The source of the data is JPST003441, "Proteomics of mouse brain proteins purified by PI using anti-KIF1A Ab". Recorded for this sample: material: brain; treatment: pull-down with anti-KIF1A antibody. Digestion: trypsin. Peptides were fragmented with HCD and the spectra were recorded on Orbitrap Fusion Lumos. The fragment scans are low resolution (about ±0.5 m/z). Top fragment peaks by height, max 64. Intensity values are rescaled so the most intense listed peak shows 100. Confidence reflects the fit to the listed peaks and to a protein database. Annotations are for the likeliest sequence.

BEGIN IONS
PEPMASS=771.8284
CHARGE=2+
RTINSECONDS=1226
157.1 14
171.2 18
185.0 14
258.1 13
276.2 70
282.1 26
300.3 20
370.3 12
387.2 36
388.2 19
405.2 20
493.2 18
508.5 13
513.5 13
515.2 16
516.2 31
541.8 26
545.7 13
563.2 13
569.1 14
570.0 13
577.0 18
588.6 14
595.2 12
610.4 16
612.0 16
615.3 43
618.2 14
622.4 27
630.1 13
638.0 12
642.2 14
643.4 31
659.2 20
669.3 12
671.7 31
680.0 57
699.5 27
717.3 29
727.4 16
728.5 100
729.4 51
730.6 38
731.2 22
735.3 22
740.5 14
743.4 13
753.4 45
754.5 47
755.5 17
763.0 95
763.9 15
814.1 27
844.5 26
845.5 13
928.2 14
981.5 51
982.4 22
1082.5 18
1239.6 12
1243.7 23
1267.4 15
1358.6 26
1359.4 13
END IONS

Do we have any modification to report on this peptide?
Yes. What should be reported: carboxymethylation on C4.

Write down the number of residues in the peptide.
13 amino acid residues.

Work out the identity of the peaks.
- y2 +TR, 276.2
- y3 +E, 405.2
- y5 +PL, 615.3
- y6 +N, 729.4
- y7 +D, 844.5
- y8 +H, 981.5
- y9 +T, 1082.5
- y9(2+), 541.8
- y10 +C[+58.0055], 1243.7
- y10(2+), 622.4
- y11 +D, 1358.6
- y11(2+), 680.0
- y12(2+) +P, 728.5
- b3 +SPD, 300.3
- b8, 928.2
- b11 +PLE, 1267.4
- y3-H2O, 387.2
- b3-H2O, 282.1
- a11, 1239.6
- a2 or y1-H2O, 157.1
- precursor-H2O(2+), 763.0
- y7+i, 845.5
- y8+i, 982.4
- y11+i, 1359.4

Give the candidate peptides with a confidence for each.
{"SPDC[+58.0055]THDNPLETR": "almost certain"}